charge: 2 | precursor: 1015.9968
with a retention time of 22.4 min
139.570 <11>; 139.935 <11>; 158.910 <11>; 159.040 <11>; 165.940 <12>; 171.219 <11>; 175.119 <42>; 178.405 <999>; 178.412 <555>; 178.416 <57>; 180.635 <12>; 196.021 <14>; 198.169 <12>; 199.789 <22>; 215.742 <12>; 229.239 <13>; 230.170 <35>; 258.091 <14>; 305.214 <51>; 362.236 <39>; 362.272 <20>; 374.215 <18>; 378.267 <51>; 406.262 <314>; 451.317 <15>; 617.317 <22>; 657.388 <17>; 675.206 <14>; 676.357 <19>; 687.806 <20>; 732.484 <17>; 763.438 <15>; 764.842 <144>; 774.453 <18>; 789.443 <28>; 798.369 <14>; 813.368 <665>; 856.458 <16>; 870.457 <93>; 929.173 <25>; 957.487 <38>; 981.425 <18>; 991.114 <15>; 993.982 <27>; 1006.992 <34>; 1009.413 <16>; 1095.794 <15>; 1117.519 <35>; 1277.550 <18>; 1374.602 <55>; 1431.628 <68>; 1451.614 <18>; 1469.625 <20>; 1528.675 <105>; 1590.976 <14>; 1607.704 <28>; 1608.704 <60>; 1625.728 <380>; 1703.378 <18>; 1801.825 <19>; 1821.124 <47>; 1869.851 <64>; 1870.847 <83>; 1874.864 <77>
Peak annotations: 175.119 is y1; 258.091 is int. PC[+57.0215]; 305.214 is whole tag; 374.215 is y3; 378.267 is a1; 406.262 is b1; 617.317 is y5; 657.388 is b4; 687.806 is y12(2+); 764.842 is y14(2+); 813.368 is y15(2+); 870.457 is y8; 957.487 is y9; 1006.992 is prec-H2O(2+); 1117.519 is y10; 1277.550 is y11; 1374.602 is y12; 1431.628 is y13; 1528.675 is y14; 1607.704 is y15-H2O; 1608.704 is y15-NH3; 1625.728 is y15
Candidate: [+304.2071]-TPPGPC[+57.0215]C[+57.0215]SPGVGWAQR - very strong, 99%
PTMs: a TMTpro tag on the N-terminus, carbamidomethylation on C6 and carbamidomethylation on C7; Theoretical neutral mass: 2029.9787 Da; Error: +0.2 ppm; Explained intensity: 48%; Bonds covered: 11 of 15; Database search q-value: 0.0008; Observed mass: 2029.979 Da; Residues the ladder does not order: P9-V11, G12-W13, A14-Q15

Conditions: In terms of species, the sample is from Homo sapiens. Enzyme: trypsin. MS instrument: Orbitrap Fusion Lumos | fragmentation: HCD.